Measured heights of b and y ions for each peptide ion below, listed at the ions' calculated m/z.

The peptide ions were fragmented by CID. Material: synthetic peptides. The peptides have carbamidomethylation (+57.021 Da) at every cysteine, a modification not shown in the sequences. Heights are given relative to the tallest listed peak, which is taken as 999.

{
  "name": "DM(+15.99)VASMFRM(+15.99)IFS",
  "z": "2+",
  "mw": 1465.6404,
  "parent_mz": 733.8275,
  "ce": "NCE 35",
  "x": [253.118,263.070,362.138,366.202,433.175,474.228,477.712,513.238,517.744,520.207,551.230,607.772,651.248,669.339,676.314,681.306,798.316,816.407,947.448,954.417,1034.480,1101.453,1105.517,1204.585,1214.537,1361.605],
  "int": [63,23,32,5,27,3,4,12,4,13,151,346,27,67,10,999,35,66,27,30,74,48,49,23,292,1],
  "label": ["y2","b2","b3","y3","b4","y7++","b8++","y4","y8++","b5","b9++","b10++","b6","y5","y11++","b11++","b7","y6","y7","b8","y8","b9","y9","y10","b10","b11"]
}

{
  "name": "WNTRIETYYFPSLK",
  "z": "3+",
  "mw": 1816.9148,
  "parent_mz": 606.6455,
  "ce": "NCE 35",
  "x": [174.118,260.197,296.179,301.130,336.185,347.229,377.710,400.706,402.177,444.282,451.230,459.242,509.766,532.762,558.278,574.287,591.350,614.293,630.829,671.362,687.828,708.880,736.354,754.413,759.404,779.870,800.405,816.425,836.412,901.453,917.477,1018.524,1064.516,1147.567,1227.579,1260.651],
  "int": [3,88,38,61,19,37,95,118,31,412,104,222,162,345,126,148,781,52,22,199,73,61,44,999,506,25,113,365,53,117,286,163,169,6,17,4],
  "label": ["y3++","y2","y5++","b2","b5++","y3","y6++","b6++","b3","y4","b7++","y7++","y8++","b8++","b4","y9++","y5","b9++","y10++","b5","b10++","y11++","b11++","y6","y12++","b12++","b6","y13++","b13++","b7","y7","y8","b8","y9","b9","y10"]
}

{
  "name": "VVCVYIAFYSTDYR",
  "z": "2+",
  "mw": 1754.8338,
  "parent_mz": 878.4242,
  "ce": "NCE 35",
  "x": [338.182,359.175,453.209,458.243,476.214,554.257,568.275,621.307,641.289,699.340,734.391,779.356,804.352,805.428,828.890,951.421,952.496,1022.458,1115.559,1135.542,1202.591,1298.605,1303.639,1397.674,1418.666,1557.704,1581.729,1656.773],
  "int": [287,175,180,87,8,503,17,162,814,40,472,265,829,745,69,999,733,871,742,406,529,437,56,101,116,49,92,13],
  "label": ["y2","b3","y3","b4","y7++","y4","y9++","b5","y5","y11++","b6","y12++","y6","b7","y13++","y7","b8","y8","b9","y9","b10","y10","b11","y11","b12","y12","b13","y13"]
}

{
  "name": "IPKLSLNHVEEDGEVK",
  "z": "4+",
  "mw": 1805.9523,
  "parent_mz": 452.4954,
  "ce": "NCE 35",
  "x": [147.113,170.123,188.116,211.144,216.626,246.181,270.181,274.140,301.852,326.723,334.875,338.661,339.239,375.224,377.889,420.903,423.542,432.245,478.253,490.247,501.808,521.246,521.267,532.946,539.355,547.272,554.290,565.297,578.267,630.851,634.810,652.439,676.315,678.326,688.364,716.875,734.868,781.396,798.915,805.357,903.541,904.426,1002.609],
  "int": [3,1,1,1,1,43,1,3,4,2,6,2,4,4,19,15,1,21,8,2,4,20,20,16,2,13,3,999,14,16,6,1,14,11,19,43,34,11,3,13,1,2,1],
  "label": ["y1","b3++","y3++","b2","y4++","y2","b5++","y5++","b8+++","b6++","b9+++","y6++","b3","y3","b10+++","b11+++","y11+++","y4","b13+++","y13+++","b9++","y9++","b14+++","y14+++","b5","y5","b15+++","y15+++","y10++","b11++","y11++","b6","y6","y12++","b12++","b13++","y13++","b14++","y14++","y7","b8","y8","b9"]
}

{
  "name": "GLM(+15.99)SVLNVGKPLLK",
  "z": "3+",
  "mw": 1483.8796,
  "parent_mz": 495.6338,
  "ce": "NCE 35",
  "x": [147.113,171.113,187.144,260.197,318.148,328.229,373.281,377.763,405.180,434.784,470.334,491.326,504.249,508.284,540.861,584.377,598.429,613.352,617.333,655.450,657.894,669.894,714.436,731.376,754.519,830.444,868.561,887.466,981.646,1015.560,1080.714,1225.697],
  "int": [2,43,1,2,48,4,4,13,8,35,34,1,12,1,28,367,5,3,71,37,999,2,5,4,18,1,3,1,1,1,1,1],
  "label": ["y1","b2","y3++","y2","b3","y6++","y3","y7++","b4","y8++","y4","y9++","b5","b10++","y10++","y11++","y5","b12++","b6","y6","y12++","b13++","y13++","b7","y7","b8","y8","b9","y9","b10","y10","b12"]
}

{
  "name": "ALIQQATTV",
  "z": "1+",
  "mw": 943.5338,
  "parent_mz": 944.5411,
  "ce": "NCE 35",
  "x": [298.213,320.182,426.271,519.277,554.330,625.367,647.336,726.414,760.420,827.462,873.504],
  "int": [12,3,43,85,172,468,91,516,68,999,6],
  "label": ["b3","y3","b4","y5","b5","b6","y6","b7","y7","b8","y8"]
}

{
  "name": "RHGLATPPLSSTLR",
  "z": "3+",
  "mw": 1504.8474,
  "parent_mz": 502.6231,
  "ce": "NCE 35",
  "x": [175.119,176.098,232.640,268.159,282.161,288.203,294.167,318.682,351.189,367.209,387.229,389.251,435.756,464.273,472.277,476.283,486.280,515.793,521.798,535.310,559.309,563.315,578.340,606.851,609.833,636.358,666.375,675.380,676.399,733.410,773.452,830.463,870.504,943.547,971.552],
  "int": [5,1,5,22,1,7,5,92,4,26,15,58,999,20,52,34,62,27,2,90,12,57,6,6,6,384,9,1,18,2,124,2,78,2,1],
  "label": ["y1","b3++","b4++","b5++","y5++","y2","b2","b6++","b3","b7++","y7++","y3","y8++","b4","b9++","y4","y9++","b10++","y10++","b5","b11++","y5","y11++","y12++","b12++","b6","b13++","y13++","y6","b7","y7","b8","y8","b9","y9"]
}

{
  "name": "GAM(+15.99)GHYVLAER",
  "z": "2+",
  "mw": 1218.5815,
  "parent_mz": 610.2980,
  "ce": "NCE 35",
  "x": [175.119,276.101,294.179,304.162,317.126,333.123,375.199,423.202,444.240,470.182,472.751,488.283,523.242,546.269,581.787,587.351,633.245,732.313,750.414,845.397,887.473,916.435,944.495,1045.477,1091.530],
  "int": [45,23,1,90,2,40,273,6,200,304,160,504,16,870,125,626,246,279,999,207,305,112,591,232,21],
  "label": ["y1","b3","y5++","y2","b6++","b4","y3","b8++","y7++","b5","y8++","y4","b10++","y9++","y10++","y5","b6","b7","y6","b8","y7","b9","y8","b10","y9"]
}

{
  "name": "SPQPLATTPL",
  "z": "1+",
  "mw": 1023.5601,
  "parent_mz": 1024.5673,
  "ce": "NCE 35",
  "x": [313.151,330.202,410.203,431.250,502.287,523.287,594.325,615.371,695.372,712.424,796.420,840.483,893.473,937.535],
  "int": [5,6,22,9,15,118,309,4,166,331,999,131,113,16],
  "label": ["b3","y3","b4","y4","y5","b5","b6","y6","b7","y7","b8","y8","b9","y9"]
}

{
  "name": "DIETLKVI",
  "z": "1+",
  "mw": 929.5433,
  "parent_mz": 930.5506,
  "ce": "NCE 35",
  "x": [358.161,359.265,459.209,472.349,572.293,573.397,700.388,702.440,799.456,815.524],
  "int": [14,44,71,18,161,34,67,19,999,53],
  "label": ["b3","y3","b4","y4","b5","y5","b6","y6","b7","y7"]
}

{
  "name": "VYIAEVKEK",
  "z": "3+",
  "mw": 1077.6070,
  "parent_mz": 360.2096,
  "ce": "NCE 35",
  "x": [147.113,202.629,252.163,263.139,276.155,316.684,352.203,376.223,402.237,404.250,408.745,447.260,466.758,490.277,503.319,576.303,632.361,675.371,703.398,803.466,816.483],
  "int": [5,1,102,138,4,6,64,7,2,6,999,17,4,495,12,13,28,1,31,1,1],
  "label": ["y1","y3++","y4++","b2","y2","y5++","y6++","b3","b7++","y3","y7++","b4","b8++","y8++","y4","b5","y5","b6","y6","b7","y7"]
}

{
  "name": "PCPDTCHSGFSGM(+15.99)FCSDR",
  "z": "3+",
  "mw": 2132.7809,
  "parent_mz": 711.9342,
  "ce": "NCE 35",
  "x": [258.091,269.108,290.146,355.143,377.178,416.160,434.657,444.671,470.170,478.173,488.187,506.684,537.209,561.721,571.218,580.218,590.232,633.748,652.245,684.277,702.277,725.763,782.292,799.297,832.816,868.308,879.312,888.334,890.330,938.856,955.340,975.366,980.342,1012.361,1018.871,1122.434,1159.430,1179.456,1266.488,1303.483,1403.547],
  "int": [92,6,5,50,13,10,8,4,14,27,6,11,20,17,101,33,19,27,24,91,96,4,14,10,52,24,7,24,16,999,19,34,37,4,39,16,8,22,15,1,5],
  "label": ["b2","y4++","y2","b3","y3","y6++","b7++","y7++","b4","b8++","y8++","b9++","y4","y9++","b5","b10++","y10++","y11++","b12++","y5","y12++","b13++","y13++","b14++","y14++","b7","b15++","y7","y15++","y16++","b8","y8","b17++","b9","y17++","y9","b10","y10","y11","b12","y12"]
}

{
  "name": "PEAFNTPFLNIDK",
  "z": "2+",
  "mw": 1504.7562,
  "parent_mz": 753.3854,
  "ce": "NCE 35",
  "x": [227.103,262.140,298.140,375.213,375.224,445.208,474.263,489.267,531.285,559.251,602.351,604.819,640.338,660.299,704.859,749.419,846.472,904.420,947.520,1017.504,1061.563,1131.547,1208.631,1244.631,1279.668,1359.658,1408.711],
  "int": [84,89,155,61,61,102,2,187,14,70,98,12,26,109,38,2,999,28,391,75,480,40,284,80,429,146,25],
  "label": ["b2","y2","b3","y6++","y3","b4","y8++","y4","y9++","b5","y5","y10++","y11++","b6","y12++","y6","y7","b8","y8","b9","y9","b10","y10","b11","y11","b12","y12"]
}